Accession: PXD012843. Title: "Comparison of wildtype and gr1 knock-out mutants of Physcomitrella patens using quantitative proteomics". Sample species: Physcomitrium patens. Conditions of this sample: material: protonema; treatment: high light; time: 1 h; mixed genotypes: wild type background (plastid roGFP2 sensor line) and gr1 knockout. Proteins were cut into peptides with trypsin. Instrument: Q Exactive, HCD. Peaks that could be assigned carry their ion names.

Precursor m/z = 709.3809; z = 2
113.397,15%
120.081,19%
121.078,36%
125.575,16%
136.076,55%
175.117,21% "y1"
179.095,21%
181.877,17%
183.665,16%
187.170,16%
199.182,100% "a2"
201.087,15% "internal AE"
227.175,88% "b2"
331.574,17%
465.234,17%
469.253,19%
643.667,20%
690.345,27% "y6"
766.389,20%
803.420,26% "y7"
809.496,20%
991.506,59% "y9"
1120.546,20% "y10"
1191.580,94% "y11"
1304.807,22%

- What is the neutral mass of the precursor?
  The neutral mass is 1416.747 Da, from (m/z − 1.00728) × 2.

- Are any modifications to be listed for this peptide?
  No, none.

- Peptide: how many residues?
  The peptide has 13 residues.

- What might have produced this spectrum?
  #1 LLAESTLSELGER (0.99)

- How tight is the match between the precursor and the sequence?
  Theoretical m/z = 709.3803, thus error = +0.9 ppm.

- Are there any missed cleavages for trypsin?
  No, none.

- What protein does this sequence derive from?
  Uncharacterized protein (LOC112291809, A0A2K1JGR2), residues 272 to 284.

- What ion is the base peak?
  That's a2 at m/z 199.182, in other words the first 2 residues (LL), charge 1+, minus CO.